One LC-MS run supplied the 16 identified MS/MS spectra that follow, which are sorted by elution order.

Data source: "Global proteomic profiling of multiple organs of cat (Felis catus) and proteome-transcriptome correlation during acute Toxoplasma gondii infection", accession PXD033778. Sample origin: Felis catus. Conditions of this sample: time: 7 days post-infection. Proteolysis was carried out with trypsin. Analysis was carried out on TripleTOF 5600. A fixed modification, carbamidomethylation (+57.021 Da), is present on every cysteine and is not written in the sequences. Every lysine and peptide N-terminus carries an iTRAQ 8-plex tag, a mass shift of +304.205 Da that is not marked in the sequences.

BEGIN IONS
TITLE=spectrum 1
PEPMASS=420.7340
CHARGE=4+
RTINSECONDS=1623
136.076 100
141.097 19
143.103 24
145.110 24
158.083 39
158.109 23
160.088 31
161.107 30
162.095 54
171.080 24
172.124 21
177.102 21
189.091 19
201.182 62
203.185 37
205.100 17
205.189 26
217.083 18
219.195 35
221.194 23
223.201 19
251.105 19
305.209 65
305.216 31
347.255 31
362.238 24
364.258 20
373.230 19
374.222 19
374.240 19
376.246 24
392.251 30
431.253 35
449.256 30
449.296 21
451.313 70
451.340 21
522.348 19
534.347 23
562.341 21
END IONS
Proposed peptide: SAVGFDYQGK
Reliability: very likely
Protein: SH3 domain-containing protein (CTTN, A0ABI8AHJ4)
Location: 172-181
Taxon: Felis catus
Peak labels:
  136.08 imm(Y)
  392.25 b1
  451.31 y1
  534.35 a3
  562.34 b3

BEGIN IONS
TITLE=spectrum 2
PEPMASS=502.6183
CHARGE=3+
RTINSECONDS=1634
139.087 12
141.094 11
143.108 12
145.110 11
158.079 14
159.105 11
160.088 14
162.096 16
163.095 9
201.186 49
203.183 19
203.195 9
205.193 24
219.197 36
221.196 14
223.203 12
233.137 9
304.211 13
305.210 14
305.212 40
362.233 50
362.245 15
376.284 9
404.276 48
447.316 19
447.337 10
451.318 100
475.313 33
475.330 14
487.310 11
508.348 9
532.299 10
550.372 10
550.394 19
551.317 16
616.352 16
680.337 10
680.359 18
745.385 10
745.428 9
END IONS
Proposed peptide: VM(ox)EEFVK
Reliability: near certain
Protein: LIM and cysteine rich domains 1 (LMCD1, A0ABI7VXJ9)
Location: 181-187
Taxon: Felis catus
Peak labels:
  305.21 cleaved tag
  376.28 a1
  451.32 y1
  551.32 b2
  680.36 b3

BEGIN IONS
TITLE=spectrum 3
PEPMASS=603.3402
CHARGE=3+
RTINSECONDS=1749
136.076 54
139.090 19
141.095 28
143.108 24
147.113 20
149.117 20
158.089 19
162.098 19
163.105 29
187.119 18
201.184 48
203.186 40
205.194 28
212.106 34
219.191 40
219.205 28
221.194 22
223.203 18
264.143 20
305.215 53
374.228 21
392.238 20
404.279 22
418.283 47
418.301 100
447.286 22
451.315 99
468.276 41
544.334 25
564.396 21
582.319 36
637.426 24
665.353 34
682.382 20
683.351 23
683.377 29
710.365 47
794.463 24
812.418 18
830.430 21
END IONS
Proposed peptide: YGGTFQNVSVK
Reliability: near certain
Protein: AP-2 complex subunit alpha (AP2A2, A0ABI7W4J1)
Location: 804-814
Taxon: Felis catus
Peak labels:
  136.08 imm(Y)
  305.22 cleaved tag
  451.32 y1
  468.28 b1
  582.32 b3
  637.43 y3
  665.35 b4-H2O
  683.38 b4
  812.42 b5-H2O
  830.43 b5

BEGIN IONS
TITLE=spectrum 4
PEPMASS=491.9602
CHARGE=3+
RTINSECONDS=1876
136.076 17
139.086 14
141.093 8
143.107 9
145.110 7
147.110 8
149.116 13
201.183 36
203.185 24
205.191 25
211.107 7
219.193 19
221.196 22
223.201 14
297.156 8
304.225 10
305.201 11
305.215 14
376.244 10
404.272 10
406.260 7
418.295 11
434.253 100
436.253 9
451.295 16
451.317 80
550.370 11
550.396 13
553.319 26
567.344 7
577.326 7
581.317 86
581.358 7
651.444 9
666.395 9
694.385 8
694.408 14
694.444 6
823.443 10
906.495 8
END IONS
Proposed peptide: EFLETVK
Reliability: near certain
Protein: Core histone macro-H2A (MACROH2A2, A0ABI7YTS1)
Location: 240-246
Taxon: Felis catus
Peak labels:
  406.26 a1
  434.25 b1
  451.32 y1
  550.40 y2
  553.32 a2
  581.32 b2
  651.44 y3
  694.41 b3
  823.44 b4
  906.50 b5-H2O

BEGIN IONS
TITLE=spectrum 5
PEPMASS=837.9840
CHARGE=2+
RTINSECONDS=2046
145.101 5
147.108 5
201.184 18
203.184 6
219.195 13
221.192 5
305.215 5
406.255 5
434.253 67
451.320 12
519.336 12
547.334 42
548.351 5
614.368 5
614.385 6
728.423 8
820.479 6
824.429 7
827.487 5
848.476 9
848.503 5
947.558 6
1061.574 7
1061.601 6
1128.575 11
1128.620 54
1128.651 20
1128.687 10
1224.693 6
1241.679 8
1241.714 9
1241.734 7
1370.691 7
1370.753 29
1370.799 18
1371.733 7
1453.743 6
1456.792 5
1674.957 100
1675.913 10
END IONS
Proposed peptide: ELPGFVNYK
Reliability: near certain
Protein: Interferon-induced GTP-binding protein Mx1 (MX1, A0ABI7XYM1)
Location: 504-512
Taxon: Felis catus
Peak labels:
  406.26 a1
  434.25 b1
  451.32 y1
  519.34 a2
  547.33 b2
  614.39 y2
  728.42 y3
  820.48 a5
  827.49 y4
  848.48 b5
  947.56 b6
  1061.60 b7
  1128.62 y7
  1224.69 y8-NH3
  1241.71 y8
  1674.96 p

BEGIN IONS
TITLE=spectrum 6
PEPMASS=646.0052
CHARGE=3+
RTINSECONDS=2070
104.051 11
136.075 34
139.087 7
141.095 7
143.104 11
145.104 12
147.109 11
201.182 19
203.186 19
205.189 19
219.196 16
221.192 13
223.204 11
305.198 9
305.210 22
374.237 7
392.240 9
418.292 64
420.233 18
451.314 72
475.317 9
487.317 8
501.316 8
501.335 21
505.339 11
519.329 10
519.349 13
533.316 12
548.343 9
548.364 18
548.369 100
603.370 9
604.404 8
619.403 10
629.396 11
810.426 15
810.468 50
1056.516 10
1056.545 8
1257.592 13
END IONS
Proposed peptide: LTQYMDGSGMPK
Reliability: near certain
Protein: calcium/calmodulin-dependent protein kinase (CAMK2D, A0ABI7XFW5)
Location: 480-491
Taxon: Felis catus
Peak labels:
  104.05 imm(M)
  136.08 imm(Y)
  305.21 cleaved tag
  418.29 b1
  451.31 y1
  501.34 b2-H2O
  519.35 b2
  548.37 y2
  619.40 a3
  629.40 b3-H2O
  810.47 b4
  1056.55 b6
  1257.59 b9

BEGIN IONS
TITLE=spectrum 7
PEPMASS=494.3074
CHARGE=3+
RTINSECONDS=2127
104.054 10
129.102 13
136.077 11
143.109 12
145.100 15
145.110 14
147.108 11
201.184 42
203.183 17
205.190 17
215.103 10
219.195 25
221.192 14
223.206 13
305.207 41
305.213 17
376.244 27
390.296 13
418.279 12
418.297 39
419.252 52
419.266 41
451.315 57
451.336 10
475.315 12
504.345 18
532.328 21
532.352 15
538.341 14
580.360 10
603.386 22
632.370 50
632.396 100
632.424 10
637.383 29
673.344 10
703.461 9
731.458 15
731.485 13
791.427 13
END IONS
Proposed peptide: IVDVIGEK
Reliability: near certain
Protein: cAMP-dependent protein kinase type II-alpha regulatory subunit (PRKAR2A, A0ABI8AAM4)
Location: 270-277
Taxon: Felis catus
Peak labels:
  305.21 cleaved tag
  390.30 a1
  418.30 b1
  451.32 y1
  532.33 y7++
  580.36 y2
  632.40 b3
  637.38 y3
  703.46 a4
  731.46 b4

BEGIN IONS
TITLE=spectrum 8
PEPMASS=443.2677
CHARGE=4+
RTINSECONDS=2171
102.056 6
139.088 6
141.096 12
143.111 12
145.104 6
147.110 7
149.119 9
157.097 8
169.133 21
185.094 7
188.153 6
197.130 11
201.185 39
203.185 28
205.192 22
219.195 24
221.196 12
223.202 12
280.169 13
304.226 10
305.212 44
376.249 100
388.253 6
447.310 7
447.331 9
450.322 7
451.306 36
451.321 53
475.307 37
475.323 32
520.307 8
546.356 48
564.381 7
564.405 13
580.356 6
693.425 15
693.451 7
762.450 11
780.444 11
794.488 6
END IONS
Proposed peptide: AVAFSPVTELK
Reliability: near certain
Protein: ATP-dependent 6-phosphofructokinase (PFKL, A0ABI7XWV2)
Location: 753-763
Taxon: Felis catus
Peak labels:
  102.06 imm(E)
  157.10 internal SP-CO
  169.13 internal PV-CO
  185.09 internal SP
  197.13 internal PV
  305.21 cleaved tag
  376.25 b1
  447.33 a2
  451.32 y1
  475.32 b2
  546.36 b3
  564.41 y2
  693.43 b4
  693.45 y3
  762.45 b5-H2O
  780.44 b5
  794.49 y4

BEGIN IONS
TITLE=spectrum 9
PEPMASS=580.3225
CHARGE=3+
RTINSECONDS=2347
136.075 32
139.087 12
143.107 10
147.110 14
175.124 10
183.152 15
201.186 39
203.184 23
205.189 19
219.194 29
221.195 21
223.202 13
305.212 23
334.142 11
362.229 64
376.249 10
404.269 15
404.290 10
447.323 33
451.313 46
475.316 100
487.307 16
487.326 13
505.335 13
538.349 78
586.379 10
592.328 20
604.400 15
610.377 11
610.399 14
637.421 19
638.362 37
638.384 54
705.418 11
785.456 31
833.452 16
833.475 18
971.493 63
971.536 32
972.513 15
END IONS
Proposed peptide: GIYFADMVSK
Reliability: near certain
Protein: Poly [ADP-ribose] polymerase (PARP1, A0ABI7WKR3)
Location: 1106-1115
Taxon: Felis catus
Peak labels:
  136.08 imm(Y)
  305.21 cleaved tag
  362.23 b1
  447.32 a2
  451.31 y1
  475.32 b2
  538.35 y2
  610.38 a3
  637.42 y3
  638.38 b3
  785.46 b4

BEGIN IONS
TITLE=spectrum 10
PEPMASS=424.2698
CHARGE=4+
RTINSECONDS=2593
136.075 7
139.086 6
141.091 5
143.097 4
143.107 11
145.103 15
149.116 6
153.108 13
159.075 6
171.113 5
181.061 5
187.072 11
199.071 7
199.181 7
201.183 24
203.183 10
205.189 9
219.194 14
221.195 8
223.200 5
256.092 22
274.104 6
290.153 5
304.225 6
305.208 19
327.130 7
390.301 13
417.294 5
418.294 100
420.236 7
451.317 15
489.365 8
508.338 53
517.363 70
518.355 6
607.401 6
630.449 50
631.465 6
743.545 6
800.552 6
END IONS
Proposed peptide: LVLLGESAVGK
Reliability: near certain
Peak labels:
  159.08 internal SA
  171.11 internal LG
  187.07 internal GE
  256.09 internal GES-H2O
  274.10 internal GES
  390.30 a1
  418.29 b1
  451.32 y1
  489.37 a2
  508.34 y2
  517.36 b2
  607.40 y3
  630.45 b3
  800.55 b5

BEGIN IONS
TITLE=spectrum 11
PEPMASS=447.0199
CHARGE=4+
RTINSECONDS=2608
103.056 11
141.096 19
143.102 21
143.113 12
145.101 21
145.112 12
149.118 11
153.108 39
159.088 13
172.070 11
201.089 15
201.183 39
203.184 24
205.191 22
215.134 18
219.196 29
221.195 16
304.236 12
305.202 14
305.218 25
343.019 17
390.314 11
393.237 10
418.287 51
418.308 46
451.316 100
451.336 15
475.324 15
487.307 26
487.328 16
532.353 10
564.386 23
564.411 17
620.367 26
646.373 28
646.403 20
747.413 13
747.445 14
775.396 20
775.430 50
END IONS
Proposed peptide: LGGNEIVSFLK
Reliability: near certain
Protein: Dolichol-phosphate mannosyltransferase subunit 1 (A0ABI7ZFL7)
Location: 113-123
Taxon: Felis catus
Peak labels:
  418.31 b1
  451.32 y1
  475.32 b2
  532.35 b3
  564.41 y2
  646.37 b4
  775.43 b5

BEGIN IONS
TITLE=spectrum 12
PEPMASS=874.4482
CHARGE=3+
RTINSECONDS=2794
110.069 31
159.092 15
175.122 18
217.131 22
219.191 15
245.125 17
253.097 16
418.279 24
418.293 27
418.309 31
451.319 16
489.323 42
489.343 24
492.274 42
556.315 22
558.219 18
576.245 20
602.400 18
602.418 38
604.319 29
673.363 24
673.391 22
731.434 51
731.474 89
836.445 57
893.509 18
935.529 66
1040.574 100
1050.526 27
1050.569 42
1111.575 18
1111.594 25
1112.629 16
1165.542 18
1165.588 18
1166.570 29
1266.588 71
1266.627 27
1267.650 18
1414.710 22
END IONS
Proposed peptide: LALEHDGAPFTDDVYGLAWAR
Reliability: near certain
Protein: AIG1-type G domain-containing protein (LOC101094088, A0ABI8AA77)
Location: 273-293
Taxon: Felis catus
Peak labels:
  110.07 imm(H)
  159.09 imm(W)
  175.12 y1
  418.29 b1
  489.34 b2
  492.27 b6++
  556.32 b8++
  602.42 b3
  673.39 y6
  731.47 b4
  836.45 y7
  935.53 y8
  1040.57 b7
  1050.53 y9
  1111.59 b8
  1165.54 y10
  1266.63 y11

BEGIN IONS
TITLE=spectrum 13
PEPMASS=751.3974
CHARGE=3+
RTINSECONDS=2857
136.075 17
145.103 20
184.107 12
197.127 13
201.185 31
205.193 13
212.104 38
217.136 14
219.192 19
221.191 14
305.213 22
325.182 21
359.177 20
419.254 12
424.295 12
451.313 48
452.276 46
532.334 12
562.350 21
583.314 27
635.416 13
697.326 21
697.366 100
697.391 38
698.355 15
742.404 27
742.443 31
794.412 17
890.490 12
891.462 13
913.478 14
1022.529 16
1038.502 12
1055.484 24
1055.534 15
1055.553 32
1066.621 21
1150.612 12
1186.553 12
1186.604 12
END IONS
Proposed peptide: FMNPFNMPNLYQK
Reliability: near certain
Protein: Stress-induced-phosphoprotein 1 (STIP1, A0ABI8AM07)
Location: 124-136
Taxon: Felis catus
Peak labels:
  136.08 imm(Y)
  424.30 a1
  451.31 y1
  452.28 b1
  562.35 y2-NH3
  583.31 b2
  697.37 b3
  742.44 y3
  794.41 b4
  1038.50 b6-NH3
  1055.53 b6
  1066.62 y6
  1186.55 b7

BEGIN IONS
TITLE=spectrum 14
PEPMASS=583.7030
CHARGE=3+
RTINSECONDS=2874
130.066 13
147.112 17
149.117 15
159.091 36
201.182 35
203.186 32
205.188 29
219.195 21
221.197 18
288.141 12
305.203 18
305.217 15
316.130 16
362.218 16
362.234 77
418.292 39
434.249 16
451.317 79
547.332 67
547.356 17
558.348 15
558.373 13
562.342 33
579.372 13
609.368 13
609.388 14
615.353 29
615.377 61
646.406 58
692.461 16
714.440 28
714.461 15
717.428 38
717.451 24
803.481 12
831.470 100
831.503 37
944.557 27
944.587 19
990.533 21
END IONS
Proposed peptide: LEVANLLLQK
Reliability: near certain
Protein: Ankyrin 3 (ANK3, A0ABI7YPN3)
Location: 578-587
Taxon: Felis catus
Peak labels:
  418.29 b1
  451.32 y1
  547.33 b2
  562.34 y2-NH3
  579.37 y2
  646.41 b3
  692.46 y3
  717.45 b4
  831.50 b5
  944.56 b6

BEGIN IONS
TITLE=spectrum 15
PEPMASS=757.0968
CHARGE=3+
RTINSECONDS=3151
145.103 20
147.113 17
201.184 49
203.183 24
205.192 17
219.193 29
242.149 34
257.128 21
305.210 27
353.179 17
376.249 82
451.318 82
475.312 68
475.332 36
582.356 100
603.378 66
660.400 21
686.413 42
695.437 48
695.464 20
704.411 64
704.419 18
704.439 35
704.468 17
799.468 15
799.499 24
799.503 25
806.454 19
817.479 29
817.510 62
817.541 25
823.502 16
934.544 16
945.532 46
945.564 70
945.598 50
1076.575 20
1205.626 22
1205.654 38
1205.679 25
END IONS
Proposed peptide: AVQTLQMELQQIMK
Reliability: near certain
Protein: glutamine--fructose-6-phosphate transaminase (isomerizing) (GFPT1, A0ABI7ZBA2)
Location: 333-346
Taxon: Felis catus
Peak labels:
  242.15 internal LQ
  305.21 cleaved tag
  376.25 b1
  451.32 y1
  475.31 b2
  582.36 y2
  603.38 b3
  686.41 b4-H2O
  695.44 y3
  704.42 b4
  799.50 b5-H2O
  817.51 b5
  823.50 y4
  934.54 y5-NH3
  945.56 b6
  1205.65 b8

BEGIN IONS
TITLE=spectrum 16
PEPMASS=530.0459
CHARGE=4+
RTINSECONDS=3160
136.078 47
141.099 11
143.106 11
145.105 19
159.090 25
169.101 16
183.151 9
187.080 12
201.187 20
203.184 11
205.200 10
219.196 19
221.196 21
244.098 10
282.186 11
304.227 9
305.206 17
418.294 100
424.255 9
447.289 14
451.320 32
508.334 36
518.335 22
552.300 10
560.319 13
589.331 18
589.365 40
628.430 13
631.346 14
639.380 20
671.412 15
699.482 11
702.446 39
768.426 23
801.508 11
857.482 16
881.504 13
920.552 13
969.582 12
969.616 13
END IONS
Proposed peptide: LLYDLADQLHAAVGASR
Reliability: very likely
Protein: Electron transfer flavoprotein subunit alpha, mitochondrial (ETFA, A0ABI7Y222)
Location: 318-334
Taxon: Felis catus
Peak labels:
  136.08 imm(Y)
  418.29 b1
  560.32 y6
  631.35 y7
  768.43 y8
  881.50 y9